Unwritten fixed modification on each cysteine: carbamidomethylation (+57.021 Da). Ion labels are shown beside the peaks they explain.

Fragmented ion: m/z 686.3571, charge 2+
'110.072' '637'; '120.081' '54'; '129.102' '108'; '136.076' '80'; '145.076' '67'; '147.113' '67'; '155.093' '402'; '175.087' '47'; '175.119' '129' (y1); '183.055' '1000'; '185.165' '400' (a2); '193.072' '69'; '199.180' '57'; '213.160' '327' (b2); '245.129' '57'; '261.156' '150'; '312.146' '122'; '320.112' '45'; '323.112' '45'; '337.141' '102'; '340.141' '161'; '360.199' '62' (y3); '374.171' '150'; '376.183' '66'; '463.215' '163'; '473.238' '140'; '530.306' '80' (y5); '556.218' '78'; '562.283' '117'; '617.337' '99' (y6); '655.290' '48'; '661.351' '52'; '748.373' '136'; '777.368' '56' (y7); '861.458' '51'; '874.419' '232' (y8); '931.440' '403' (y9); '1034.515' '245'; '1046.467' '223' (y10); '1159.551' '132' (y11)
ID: VLLDGPCSGLGQR
Match confidence: very high
Also possible: none close
Elemental formula: C57H98N18O19S | Theoretical neutral mass: 1370.6976 Da | Precursor error: +1.5 ppm | Explained intensity: 32% | Cleavages seen: 9 of 12 | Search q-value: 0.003 | Measured neutral mass: 1370.700 Da | Residues whose order the peaks leave open: V1-L2, G9-L10, G11-Q12

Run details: Species in the dataset: Spodoptera frugiperda and Trichoplusia ni. The sample: strain: Sf21; material: cells; extract: tryptic peptides, high pH reversed-phase prefractionated; method: MaxQuant Andromeda peak list, HCD FTMS. Enzymatic digestion was performed using trypsin. The software merged each recognised isotope cluster into one peak at charge 1.